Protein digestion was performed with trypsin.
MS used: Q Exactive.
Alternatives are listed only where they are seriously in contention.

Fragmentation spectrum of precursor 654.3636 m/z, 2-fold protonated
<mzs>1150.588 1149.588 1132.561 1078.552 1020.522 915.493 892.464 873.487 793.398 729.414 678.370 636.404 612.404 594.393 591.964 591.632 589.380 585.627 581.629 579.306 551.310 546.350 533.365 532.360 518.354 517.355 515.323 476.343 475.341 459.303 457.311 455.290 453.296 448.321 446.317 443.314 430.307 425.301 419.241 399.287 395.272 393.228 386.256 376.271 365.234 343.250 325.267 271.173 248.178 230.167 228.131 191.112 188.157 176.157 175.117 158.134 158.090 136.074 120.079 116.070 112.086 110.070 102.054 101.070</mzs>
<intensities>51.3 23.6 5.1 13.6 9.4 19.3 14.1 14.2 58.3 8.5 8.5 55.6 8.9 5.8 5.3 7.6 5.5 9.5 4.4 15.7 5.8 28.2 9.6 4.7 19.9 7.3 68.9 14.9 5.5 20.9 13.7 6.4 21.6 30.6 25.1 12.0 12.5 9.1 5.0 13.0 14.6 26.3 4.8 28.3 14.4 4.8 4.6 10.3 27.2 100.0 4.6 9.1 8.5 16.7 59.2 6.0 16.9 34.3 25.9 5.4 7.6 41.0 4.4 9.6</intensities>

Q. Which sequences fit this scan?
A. [TMT6plex]-YWVDVQLR - confident, 99%

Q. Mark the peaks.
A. 101.070 is imm Q; 112.086 is imm R-NH3; 136.074 is imm Y; 158.090 is y_1-NH3; 175.117 is y_1; 230.167 is whole tag; 271.173 is y_2-NH3; 365.234 is a_1; 393.228 is b_1; 515.323 is y_4; 551.310 is a_2; 579.306 is b_2; 678.370 is b_3; 729.414 is y_6; 793.398 is b_4; 892.464 is b_5; 915.493 is y_7; 1020.522 is b_6

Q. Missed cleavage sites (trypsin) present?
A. None.